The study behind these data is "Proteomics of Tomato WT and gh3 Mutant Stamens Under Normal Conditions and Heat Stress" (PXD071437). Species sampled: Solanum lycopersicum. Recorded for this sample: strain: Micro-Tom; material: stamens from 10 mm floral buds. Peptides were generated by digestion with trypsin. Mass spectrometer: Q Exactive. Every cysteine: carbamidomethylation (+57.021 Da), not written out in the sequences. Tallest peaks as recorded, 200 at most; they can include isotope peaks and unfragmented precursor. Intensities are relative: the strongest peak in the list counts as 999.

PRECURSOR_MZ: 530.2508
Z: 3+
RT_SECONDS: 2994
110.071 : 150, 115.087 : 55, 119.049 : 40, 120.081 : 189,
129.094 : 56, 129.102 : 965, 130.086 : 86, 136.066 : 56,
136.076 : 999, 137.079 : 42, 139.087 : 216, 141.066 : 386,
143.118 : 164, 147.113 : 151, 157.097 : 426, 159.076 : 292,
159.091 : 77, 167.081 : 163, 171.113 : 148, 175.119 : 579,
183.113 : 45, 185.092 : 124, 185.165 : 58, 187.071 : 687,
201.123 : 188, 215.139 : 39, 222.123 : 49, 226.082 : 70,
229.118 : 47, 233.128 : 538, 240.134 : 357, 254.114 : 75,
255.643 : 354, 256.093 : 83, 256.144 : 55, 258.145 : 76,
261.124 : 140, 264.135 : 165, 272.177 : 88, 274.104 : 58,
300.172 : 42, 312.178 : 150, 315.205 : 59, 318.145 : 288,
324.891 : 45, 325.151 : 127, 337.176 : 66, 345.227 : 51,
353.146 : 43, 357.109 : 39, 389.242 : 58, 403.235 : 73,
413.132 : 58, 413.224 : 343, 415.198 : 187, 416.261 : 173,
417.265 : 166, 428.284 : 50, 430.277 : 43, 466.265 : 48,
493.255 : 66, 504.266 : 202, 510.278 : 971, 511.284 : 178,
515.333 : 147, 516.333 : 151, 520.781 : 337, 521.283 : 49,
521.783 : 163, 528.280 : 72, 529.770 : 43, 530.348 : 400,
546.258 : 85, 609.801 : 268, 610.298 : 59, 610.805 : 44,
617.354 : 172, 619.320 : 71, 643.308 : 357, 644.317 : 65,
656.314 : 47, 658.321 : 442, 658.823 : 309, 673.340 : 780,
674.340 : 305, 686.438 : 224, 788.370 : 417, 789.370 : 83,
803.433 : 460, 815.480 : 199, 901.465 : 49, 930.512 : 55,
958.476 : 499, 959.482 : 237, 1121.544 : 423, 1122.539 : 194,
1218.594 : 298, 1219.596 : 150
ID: ADSPPYGIDYPTHR (99%)
Formula: C71H101N19O23
Theoretical neutral mass: 1587.7318 Da
Bond coverage: 12 of 13
Measured neutral mass: 1587.731 Da
Peaks accounted for: {"110.071": "imm(H)", "136.076": "imm(Y)", "137.079": "imm(Y) isotope", "143.118": "int. GI-CO", "157.097": "int. SP-CO", "159.076": "a2", "167.081": "int. SP-H2O", "171.113": "int. GI", "175.119": "y1", "185.092": "int. SP", "187.071": "b2", "201.123": "int. ID-CO", "229.118": "int. ID", "233.128": "int. PY-CO", "255.643": "y4(2+)", "256.093": "b3-H2O", "256.144": "y4(2+) isotope", "261.124": "int. PY", "274.104": "b3", "312.178": "y2", "318.145": "int. PYG", "337.176": "y5(2+)", "353.146": "b4-H2O", "413.224": "y3", "415.198": "int. PPYG", "493.255": "y4-NH3", "510.278": "y4", "511.284": "y4 isotope", "528.280": "int. PPYGI", "546.258": "int. PYGID", "609.801": "y10(2+)", "610.298": "y10(2+) isotope", "610.805": "y10(2+) 2nd isotope", "643.308": "int. PPYGID", "644.317": "int. PPYGID isotope", "656.314": "y5-NH3", "658.321": "y11(2+)", "658.823": "y11(2+) isotope", "673.340": "y5", "674.340": "y5 isotope", "788.370": "y6", "789.370": "y6 isotope", "901.465": "y7", "958.476": "y8", "959.482": "y8 isotope", "1121.544": "y9", "1122.539": "y9 isotope", "1218.594": "y10", "1219.596": "y10 isotope"}